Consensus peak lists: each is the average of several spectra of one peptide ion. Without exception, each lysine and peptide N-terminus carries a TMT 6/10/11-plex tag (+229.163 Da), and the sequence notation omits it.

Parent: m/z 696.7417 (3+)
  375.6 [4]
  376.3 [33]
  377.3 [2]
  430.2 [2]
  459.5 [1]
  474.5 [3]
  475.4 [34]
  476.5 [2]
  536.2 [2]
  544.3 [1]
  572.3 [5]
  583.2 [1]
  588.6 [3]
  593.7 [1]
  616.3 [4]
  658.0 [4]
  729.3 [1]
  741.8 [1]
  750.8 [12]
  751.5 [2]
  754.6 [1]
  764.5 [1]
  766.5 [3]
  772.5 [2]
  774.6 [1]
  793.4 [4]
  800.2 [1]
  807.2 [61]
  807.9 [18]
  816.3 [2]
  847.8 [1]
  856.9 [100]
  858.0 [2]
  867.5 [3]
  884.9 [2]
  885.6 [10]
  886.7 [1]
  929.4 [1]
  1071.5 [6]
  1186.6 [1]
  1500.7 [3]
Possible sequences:
- TQILSIWDQADIVK, probability 99%
Modifications: only the fixed ones | Calculated mass: 2087.2032 Da | Explained intensity: 78% | Taxon: Zea mays | Order taken from the database: T1-I3, L4-S5, W7-Q9, A10-D11
Assignments: b13^2+ 856.9; b12^2+ 807.2; y2 475.4; y1 376.3; b11^2+ or y11-NH3^2+ 750.8; b6 885.6; b3 572.3; b9^2+ 658.0; y3 588.6; y2 iso1 476.5; y1 iso1 377.3; b5 772.5; b6 iso1 886.7

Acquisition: Biological source: Zea mays. Fragmentation method: CID. Expect fragment mass errors of up to 0.5 m/z.